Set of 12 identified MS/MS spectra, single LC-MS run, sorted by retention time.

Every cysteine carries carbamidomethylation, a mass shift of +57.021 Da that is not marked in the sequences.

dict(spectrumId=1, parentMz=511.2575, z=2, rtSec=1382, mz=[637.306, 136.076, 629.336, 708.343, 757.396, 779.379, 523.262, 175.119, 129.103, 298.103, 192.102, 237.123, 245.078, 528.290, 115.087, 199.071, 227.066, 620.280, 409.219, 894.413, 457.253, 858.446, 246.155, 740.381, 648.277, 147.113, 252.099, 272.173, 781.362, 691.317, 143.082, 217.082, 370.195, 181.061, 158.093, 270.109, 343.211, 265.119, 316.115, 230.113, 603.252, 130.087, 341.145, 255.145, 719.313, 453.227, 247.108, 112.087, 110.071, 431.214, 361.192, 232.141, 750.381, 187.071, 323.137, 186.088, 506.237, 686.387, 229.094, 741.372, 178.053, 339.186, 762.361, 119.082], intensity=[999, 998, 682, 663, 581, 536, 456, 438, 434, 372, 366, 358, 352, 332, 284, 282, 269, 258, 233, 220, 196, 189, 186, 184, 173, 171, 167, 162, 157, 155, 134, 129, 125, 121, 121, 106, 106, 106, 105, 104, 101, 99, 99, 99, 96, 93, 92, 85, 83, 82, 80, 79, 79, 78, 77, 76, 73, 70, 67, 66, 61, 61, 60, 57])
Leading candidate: YTQTANAPR [high, 99%]
PTMs: none; Precursor error: +1.6 ppm; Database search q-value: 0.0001; Protein's organism: Bombyx mori; Precursor neutral mass: 1020.500 Da
Fragment assignments:
- 136.076: imm. Y
- 629.336: y6
- 757.396: y7
- 175.119: y1
- 237.123: a2
- 528.290: y5
- 457.253: y4
- 858.446: y8
- 272.173: y2
- 370.195: y7-H2O^2
- 158.093: y1-NH3
- 343.211: y3
- 265.119: b2
- 255.145: y2-NH3
- 247.108: b2-H2O
- 112.087: imm. R-NH3
Likely co-fragmented peptide: EDAANNYAR [z=2] - b2 245.078, y2 246.155, b3 316.115, y3 409.219, y4 523.262, y5 637.306, y6 708.343, y7 779.379, y8 894.413

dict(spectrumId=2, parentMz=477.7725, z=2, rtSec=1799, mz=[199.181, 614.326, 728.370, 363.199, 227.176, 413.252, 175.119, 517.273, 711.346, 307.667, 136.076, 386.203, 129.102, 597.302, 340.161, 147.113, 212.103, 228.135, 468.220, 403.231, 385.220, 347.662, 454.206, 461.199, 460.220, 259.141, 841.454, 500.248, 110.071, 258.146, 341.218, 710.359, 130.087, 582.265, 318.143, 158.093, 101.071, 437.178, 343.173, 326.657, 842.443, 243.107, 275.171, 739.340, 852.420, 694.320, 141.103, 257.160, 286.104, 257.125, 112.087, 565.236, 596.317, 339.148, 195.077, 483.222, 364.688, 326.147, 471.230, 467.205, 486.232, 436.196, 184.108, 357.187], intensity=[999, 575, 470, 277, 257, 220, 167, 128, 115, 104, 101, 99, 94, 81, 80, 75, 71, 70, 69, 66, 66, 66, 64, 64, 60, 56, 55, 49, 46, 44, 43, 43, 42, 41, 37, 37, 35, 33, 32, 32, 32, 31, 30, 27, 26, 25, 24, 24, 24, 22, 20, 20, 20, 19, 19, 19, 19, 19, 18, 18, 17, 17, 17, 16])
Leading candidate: LINPNQQK [high, 99%]
PTMs: none; Precursor error: +1.1 ppm; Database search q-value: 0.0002; Precursor neutral mass: 953.530 Da
Fragment assignments:
- 199.181: a2
- 614.326: y5
- 728.370: y6
- 227.176: b2
- 517.273: y4
- 711.346: y6-NH3
- 307.667: y5^2
- 386.203: y3-NH3
- 129.102: y1-H2O
- 597.302: y5-NH3
- 340.161: int. PNQ
- 147.113: y1
- 212.103: int. NP
- 228.135: int. IN
- 468.220: int. PNQQ
- 403.231: y3
- 385.220: y3-H2O
- 454.206: int. NPNQ
- 259.141: y4^2
- 841.454: y7
- 500.248: y4-NH3
- 258.146: y2-NH3
- 341.218: b3
- 130.087: y1-NH3
- 101.071: imm. Q
- 243.107: int. NQ
- 275.171: y2
- 257.160: y2-H2O
- 257.125: int. QQ
- 364.688: y6^2
- 326.147: int. NPN
- 184.108: int. NP-CO

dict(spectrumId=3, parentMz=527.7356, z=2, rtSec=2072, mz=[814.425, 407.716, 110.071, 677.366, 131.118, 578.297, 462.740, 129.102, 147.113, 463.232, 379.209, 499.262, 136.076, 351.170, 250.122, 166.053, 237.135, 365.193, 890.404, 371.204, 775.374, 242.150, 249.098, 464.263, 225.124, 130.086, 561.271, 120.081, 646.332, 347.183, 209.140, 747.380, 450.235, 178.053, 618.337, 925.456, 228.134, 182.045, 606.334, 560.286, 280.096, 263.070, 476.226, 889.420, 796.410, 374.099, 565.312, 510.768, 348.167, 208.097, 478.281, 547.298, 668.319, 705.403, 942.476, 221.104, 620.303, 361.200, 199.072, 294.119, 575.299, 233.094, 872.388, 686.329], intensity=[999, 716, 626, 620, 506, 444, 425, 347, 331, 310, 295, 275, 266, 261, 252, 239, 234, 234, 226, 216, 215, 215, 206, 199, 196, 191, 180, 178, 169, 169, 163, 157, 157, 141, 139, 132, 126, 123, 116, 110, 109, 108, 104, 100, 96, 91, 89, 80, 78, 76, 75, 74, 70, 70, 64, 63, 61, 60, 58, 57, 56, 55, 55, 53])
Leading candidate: RVDQFENM(+15.99) [fairly high, 90%]
PTMs: oxidation on M8; Precursor error: +1.6 ppm; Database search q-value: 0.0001; Precursor neutral mass: 1053.457 Da
Fragment assignments:
- 499.262: b4
- 166.053: y1
- 371.204: b3
- 775.374: b6
- 120.081: imm. F
- 646.332: b5
- 747.380: a6
- 618.337: a5
- 280.096: y2
- 263.070: y2-NH3
- 889.420: b7
- 872.388: b7-NH3

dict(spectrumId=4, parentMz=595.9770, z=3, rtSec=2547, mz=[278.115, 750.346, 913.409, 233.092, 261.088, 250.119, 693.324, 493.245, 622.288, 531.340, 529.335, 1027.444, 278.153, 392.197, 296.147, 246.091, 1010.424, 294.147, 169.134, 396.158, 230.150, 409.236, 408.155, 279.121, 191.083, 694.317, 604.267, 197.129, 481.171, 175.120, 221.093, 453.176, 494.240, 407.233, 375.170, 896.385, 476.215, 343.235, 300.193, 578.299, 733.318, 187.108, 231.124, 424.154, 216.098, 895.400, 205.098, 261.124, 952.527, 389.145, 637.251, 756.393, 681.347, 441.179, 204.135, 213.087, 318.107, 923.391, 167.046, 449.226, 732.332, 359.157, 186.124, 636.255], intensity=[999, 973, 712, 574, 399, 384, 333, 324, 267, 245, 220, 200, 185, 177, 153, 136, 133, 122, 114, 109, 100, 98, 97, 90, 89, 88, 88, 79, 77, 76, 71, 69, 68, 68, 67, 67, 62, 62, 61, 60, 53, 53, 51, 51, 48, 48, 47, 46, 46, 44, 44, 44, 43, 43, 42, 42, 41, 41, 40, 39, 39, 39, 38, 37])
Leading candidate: MNVKHHSPVYSVIM(+15.99)K [fairly high, 90%]
PTMs: oxidation on M14; Precursor error: +1.4 ppm; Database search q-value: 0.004; Protein's organism: Bombyx mori; Precursor neutral mass: 1784.909 Da
Fragment assignments:
- 529.335: y5-CH4SO
- 246.091: b2
- 294.147: y2
- 230.150: y2-CH4SO
- 407.233: y3
- 343.235: y3-CH4SO
- 952.527: y8
- 756.393: y6
- 681.347: b12-H2O^2
Likely co-fragmented peptide: YNYGAETNMK [z=2] - b2 278.115, y2 278.153, y3 392.197, b3 441.179, y4 493.245, y5 622.288, y6 693.324, y7 750.346, y8 913.409

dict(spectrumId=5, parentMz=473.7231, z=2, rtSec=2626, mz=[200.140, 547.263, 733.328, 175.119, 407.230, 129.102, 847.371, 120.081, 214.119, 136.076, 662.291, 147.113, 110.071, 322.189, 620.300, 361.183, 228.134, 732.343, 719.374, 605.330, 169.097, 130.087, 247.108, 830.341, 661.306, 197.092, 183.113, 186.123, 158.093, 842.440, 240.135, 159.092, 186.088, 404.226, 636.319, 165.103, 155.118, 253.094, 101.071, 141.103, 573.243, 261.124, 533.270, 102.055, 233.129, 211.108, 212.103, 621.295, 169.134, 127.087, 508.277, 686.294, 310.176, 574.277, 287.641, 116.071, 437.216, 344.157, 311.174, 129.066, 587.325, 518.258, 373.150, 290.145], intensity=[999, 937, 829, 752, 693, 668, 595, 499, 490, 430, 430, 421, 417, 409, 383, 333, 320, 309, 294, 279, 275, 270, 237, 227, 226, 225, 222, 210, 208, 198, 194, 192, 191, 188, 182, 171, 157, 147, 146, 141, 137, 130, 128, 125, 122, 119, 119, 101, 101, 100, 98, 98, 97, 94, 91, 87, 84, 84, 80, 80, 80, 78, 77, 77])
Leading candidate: VNADWADR [high, 99%]
PTMs: none; Precursor error: +1.3 ppm; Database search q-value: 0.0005; Precursor neutral mass: 945.432 Da
Fragment assignments:
- 547.263: y4
- 733.328: y6
- 175.119: y1
- 847.371: y7
- 214.119: b2
- 662.291: y5
- 361.183: y3
- 830.341: y7-NH3
- 197.092: b2-NH3
- 186.123: a2
- 158.093: y1-NH3
- 159.092: imm. W
- 344.157: y3-NH3
- 373.150: int. ADW
- 290.145: y2
Likely co-fragmented peptide: QYGQNVASHDFR [z=3] - y2 322.189, y3 437.216, y4 574.277, y5 661.306, y6 732.343

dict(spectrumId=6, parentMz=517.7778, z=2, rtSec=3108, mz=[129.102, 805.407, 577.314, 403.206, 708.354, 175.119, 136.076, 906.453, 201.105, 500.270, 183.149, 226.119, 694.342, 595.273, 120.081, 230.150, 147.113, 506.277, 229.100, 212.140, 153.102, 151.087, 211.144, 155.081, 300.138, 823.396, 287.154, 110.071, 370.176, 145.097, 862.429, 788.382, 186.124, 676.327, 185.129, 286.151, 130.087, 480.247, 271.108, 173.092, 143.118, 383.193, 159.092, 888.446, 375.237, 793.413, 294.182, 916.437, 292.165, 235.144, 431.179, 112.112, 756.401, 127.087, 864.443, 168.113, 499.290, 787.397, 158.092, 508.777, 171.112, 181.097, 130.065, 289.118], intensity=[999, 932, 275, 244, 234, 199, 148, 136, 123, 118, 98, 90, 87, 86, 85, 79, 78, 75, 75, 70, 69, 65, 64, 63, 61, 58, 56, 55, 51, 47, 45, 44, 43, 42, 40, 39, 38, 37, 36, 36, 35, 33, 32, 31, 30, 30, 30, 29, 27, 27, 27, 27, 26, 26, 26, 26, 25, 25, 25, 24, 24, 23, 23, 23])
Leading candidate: KTPMAMLSR [high, 99%]
PTMs: none; Precursor error: -0.2 ppm; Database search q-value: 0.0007; Protein's organism: Bombyx mori; Precursor neutral mass: 1033.541 Da
Fragment assignments:
- 805.407: y7
- 577.314: y5
- 403.206: y7^2
- 708.354: y6
- 175.119: y1
- 906.453: y8
- 201.105: int. PM-CO
- 230.150: b2
- 506.277: y4
- 229.100: int. PM
- 212.140: b2-H2O
- 300.138: int. PMA
- 788.382: y7-NH3
- 888.446: y8-H2O
- 375.237: y3
- 431.179: int. PMAM
- 787.397: y7-H2O
- 158.092: y1-NH3
- 508.777: precursor-H2O^2

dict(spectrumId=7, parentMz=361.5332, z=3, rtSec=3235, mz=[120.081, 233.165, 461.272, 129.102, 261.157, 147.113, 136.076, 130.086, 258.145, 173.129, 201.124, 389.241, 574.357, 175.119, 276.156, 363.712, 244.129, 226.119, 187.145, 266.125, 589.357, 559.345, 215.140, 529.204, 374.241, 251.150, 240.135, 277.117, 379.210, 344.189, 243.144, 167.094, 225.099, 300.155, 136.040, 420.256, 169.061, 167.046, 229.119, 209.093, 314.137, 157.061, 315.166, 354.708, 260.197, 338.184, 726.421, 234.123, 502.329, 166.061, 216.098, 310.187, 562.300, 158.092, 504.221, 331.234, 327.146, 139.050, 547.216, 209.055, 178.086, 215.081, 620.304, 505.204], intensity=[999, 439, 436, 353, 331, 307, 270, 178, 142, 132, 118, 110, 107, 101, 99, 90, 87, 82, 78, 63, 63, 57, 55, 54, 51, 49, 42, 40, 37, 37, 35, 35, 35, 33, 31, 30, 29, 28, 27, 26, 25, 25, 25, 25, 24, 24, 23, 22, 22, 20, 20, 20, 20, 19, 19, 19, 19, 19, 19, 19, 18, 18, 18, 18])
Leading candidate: NELHSLLEK [high, 98%]
PTMs: none; Precursor error: +0.9 ppm; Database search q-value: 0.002; Protein's organism: Bombyx mori; Precursor neutral mass: 1081.578 Da
Fragment assignments:
- 129.102: y1-H2O
- 147.113: y1
- 130.086: y1-NH3
- 258.145: y2-H2O
- 389.241: y3
- 276.156: y2
- 363.712: y6^2
- 589.357: y5
- 420.256: y7^2
- 354.708: y6-H2O^2
- 726.421: y6
- 502.329: y4
- 216.098: a2

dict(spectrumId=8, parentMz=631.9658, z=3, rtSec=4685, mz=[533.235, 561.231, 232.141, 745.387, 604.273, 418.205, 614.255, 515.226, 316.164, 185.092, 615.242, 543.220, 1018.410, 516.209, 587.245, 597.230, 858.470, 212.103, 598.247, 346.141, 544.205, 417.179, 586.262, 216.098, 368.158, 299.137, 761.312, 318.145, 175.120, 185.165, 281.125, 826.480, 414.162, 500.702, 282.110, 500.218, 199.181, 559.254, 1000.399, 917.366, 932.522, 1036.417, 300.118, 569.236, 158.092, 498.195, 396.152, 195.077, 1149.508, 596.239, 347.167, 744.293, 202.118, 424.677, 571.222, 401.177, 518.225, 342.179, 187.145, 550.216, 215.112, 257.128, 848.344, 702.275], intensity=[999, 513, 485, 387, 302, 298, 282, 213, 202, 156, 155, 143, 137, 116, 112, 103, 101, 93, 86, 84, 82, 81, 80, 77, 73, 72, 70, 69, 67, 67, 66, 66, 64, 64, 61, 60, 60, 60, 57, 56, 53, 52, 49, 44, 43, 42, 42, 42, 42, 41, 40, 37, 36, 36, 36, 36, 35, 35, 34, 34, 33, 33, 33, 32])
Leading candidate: NPSPDSYSSTLIVDADGR [high, 98%]
PTMs: none; Precursor error: +0.2 ppm; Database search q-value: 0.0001; Precursor neutral mass: 1892.876 Da
Fragment assignments:
- 533.235: y5
- 232.141: y2
- 745.387: y7
- 418.205: y4
- 515.226: y5-H2O
- 185.092: int. PS
- 1018.410: b10-H2O
- 516.209: y5-NH3
- 858.470: y8
- 212.103: b2
- 598.247: b6
- 299.137: b3
- 761.312: b7
- 175.120: y1
- 281.125: b3-H2O
- 282.110: b3-NH3
- 917.366: b9-H2O
- 1036.417: b10
- 300.118: int. SPD
- 158.092: y1-NH3
- 195.077: b2-NH3
- 1149.508: b11
- 347.167: y3
- 401.177: y4-NH3
- 550.216: int. PDSYS
- 215.112: y2-NH3
- 848.344: b8

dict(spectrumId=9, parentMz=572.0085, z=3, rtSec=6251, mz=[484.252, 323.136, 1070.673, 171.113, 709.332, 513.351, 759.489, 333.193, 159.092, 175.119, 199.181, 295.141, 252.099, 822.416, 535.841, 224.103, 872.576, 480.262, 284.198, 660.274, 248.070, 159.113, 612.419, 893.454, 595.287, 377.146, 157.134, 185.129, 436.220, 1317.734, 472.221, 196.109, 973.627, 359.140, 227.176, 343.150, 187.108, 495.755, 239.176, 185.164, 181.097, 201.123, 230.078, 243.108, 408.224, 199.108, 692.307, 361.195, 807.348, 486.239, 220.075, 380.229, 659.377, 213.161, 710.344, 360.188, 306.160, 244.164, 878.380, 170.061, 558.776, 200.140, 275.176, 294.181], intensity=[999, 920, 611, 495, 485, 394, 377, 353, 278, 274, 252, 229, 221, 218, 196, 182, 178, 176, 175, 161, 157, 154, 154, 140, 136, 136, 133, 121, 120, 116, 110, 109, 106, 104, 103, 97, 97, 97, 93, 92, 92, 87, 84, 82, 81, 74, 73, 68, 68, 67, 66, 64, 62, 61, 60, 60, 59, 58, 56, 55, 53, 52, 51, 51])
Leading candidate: VALISCPTLFVPLKR [high, 99%]
PTMs: only the fixed ones; Precursor error: +1.5 ppm; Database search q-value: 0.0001; Protein's organism: Bombyx mori; Precursor neutral mass: 1713.004 Da
Fragment assignments:
- 1070.673: y9
- 171.113: b2
- 513.351: y4
- 759.489: y6
- 175.119: y1
- 535.841: y9^2
- 872.576: y7
- 284.198: b3
- 612.419: y5
- 1317.734: y11
- 472.221: int. CPTL
- 973.627: y8
- 359.140: int. CPT
- 659.377: y11^2
- 200.140: y3-NH3^2

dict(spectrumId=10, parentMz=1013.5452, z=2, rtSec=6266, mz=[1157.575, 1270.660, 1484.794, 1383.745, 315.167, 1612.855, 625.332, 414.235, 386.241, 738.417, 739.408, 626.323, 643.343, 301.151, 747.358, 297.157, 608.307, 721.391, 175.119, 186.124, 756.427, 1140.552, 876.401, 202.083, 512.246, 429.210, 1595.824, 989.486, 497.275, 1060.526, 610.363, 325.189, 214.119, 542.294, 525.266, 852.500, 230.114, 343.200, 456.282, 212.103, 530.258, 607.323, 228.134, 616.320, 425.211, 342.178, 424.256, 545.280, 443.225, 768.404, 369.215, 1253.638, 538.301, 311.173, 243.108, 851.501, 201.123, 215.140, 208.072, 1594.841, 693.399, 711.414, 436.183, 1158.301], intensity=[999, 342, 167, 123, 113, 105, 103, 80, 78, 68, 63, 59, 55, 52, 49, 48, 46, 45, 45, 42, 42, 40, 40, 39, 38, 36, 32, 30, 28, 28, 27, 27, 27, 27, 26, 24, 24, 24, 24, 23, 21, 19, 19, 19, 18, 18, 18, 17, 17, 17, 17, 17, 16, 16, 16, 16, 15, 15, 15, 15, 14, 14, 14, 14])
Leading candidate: ISNVQTIIPALEMANQQR [high, 99%]
PTMs: none; Precursor error: +4.0 ppm; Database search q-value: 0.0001; Protein's organism: Bombyx mori; Precursor neutral mass: 2025.076 Da
Fragment assignments:
- 1157.575: y10
- 1270.660: y11
- 1484.794: y13
- 1383.745: y12
- 315.167: b3
- 1612.855: y14
- 625.332: b6-H2O
- 414.235: b4
- 386.241: a4
- 738.417: b7-H2O
- 643.343: b6
- 301.151: int. SNV
- 747.358: y6
- 297.157: b3-H2O
- 175.119: y1
- 186.124: int. NV-CO
- 756.427: b7
- 1140.552: y10-NH3
- 876.401: y7
- 202.083: int. SN
- 429.210: int. SNVQ
- 989.486: y8
- 1060.526: y9
- 325.189: int. QTI-H2O
- 214.119: int. NV
- 542.294: b5
- 525.266: b5-NH3
- 230.114: int. QT
- 343.200: int. QTI
- 456.282: int. QTII
- 212.103: int. QT-H2O
- 228.134: int. VQ
- 616.320: y5
- 342.178: int. NVQ
- 545.280: y4
- 443.225: int. NVQT
- 1253.638: y11-NH3
- 243.108: int. NQ
- 851.501: b8-H2O
- 201.123: b2
- 215.140: int. TI
- 1594.841: y14-H2O

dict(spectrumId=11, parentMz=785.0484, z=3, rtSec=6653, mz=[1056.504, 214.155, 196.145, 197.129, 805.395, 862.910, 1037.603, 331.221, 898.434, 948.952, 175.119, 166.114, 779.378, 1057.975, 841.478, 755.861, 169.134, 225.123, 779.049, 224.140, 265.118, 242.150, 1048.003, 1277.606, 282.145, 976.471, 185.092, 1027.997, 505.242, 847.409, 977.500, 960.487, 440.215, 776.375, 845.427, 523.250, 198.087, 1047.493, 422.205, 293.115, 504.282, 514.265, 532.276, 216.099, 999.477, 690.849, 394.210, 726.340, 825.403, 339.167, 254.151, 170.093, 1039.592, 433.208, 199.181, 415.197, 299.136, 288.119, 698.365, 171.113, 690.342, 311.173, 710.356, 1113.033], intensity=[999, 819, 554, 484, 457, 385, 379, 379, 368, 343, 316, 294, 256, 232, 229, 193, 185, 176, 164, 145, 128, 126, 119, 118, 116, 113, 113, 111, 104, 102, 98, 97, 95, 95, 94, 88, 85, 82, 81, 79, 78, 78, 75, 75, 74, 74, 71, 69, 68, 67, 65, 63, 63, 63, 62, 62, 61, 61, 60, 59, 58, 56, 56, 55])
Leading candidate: QIGGTTADVMCEILAFEADRR [high, 99%]
PTMs: only the fixed ones; Precursor error: +1.3 ppm; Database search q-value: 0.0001; Protein's organism: Bombyx mori; Precursor neutral mass: 2352.123 Da
Fragment assignments:
- 1056.504: y19^2
- 214.155: a2
- 805.395: y13^2
- 862.910: y14^2
- 331.221: y2
- 898.434: y15^2
- 948.952: y16^2
- 175.119: y1
- 166.114: y2^2
- 779.378: precursor-NH3^3
- 755.861: y12^2
- 225.123: b2-NH3
- 779.049: precursor-H2O^3
- 224.140: b2-H2O
- 242.150: b2
- 1048.003: y19-H2O^2 iso1
- 282.145: b3-NH3
- 1027.997: y18^2
- 847.409: y7-NH3
- 960.487: y8-NH3
- 440.215: b5-NH3
- 776.375: y6-NH3
- 198.087: int. GGT-H2O
- 1047.493: y19-H2O^2
- 216.099: int. GGT
- 999.477: y17^2
- 690.849: y11^2 iso1
- 726.340: b8-H2O
- 339.167: b4-NH3
- 288.119: int. TAD
- 171.113: int. IG
- 690.342: y11^2
- 1113.033: y20^2

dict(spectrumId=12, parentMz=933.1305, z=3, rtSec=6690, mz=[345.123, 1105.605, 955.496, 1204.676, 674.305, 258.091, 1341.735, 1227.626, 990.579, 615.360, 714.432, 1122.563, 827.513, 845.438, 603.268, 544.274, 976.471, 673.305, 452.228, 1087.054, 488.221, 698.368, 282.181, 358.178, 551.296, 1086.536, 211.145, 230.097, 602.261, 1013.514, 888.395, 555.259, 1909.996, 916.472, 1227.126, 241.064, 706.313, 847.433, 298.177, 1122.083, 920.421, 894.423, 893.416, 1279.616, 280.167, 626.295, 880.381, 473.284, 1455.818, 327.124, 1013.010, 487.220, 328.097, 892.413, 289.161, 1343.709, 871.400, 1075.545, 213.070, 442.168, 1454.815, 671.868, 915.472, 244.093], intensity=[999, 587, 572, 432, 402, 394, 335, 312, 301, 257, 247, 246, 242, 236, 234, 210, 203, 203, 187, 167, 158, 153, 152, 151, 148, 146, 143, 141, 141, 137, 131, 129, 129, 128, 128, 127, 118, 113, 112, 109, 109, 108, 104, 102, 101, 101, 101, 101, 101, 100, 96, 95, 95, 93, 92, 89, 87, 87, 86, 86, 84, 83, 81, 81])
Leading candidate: CPSPLAFDPNDELHVDYIVAAANLR [high, 99%]
PTMs: only the fixed ones; Precursor error: +5.6 ppm; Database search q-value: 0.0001; Protein's organism: Bombyx mori; Precursor neutral mass: 2796.370 Da
Fragment assignments:
- 345.123: b3
- 1105.605: y10
- 955.496: y17^2
- 1204.676: y11
- 258.091: b2
- 1341.735: y12
- 1227.626: y22^2 iso1
- 990.579: y9
- 615.360: y6
- 714.432: y7
- 827.513: y8
- 544.274: int. PLAFD
- 282.181: int. PLA
- 1086.536: y19^2
- 211.145: int. PL
- 230.097: a2
- 1013.514: y18^2 iso1
- 888.395: b8
- 555.259: b5
- 1909.996: y17
- 1227.126: y22^2
- 706.313: int. PNDELH
- 847.433: y23^3
- 298.177: int. SPL
- 280.167: int. SPL-H2O
- 626.295: b6
- 473.284: y4
- 1455.818: y13 iso1
- 1013.010: y18^2
- 1454.815: y13

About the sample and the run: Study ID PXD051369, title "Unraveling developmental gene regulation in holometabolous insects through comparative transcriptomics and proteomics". The sample under study is from Bombyx mori. The sample: material: whole animal; time: egg, freshly laid (white); stage: egg. Digestion: trypsin. Acquired on Orbitrap Exploris 480 with HCD.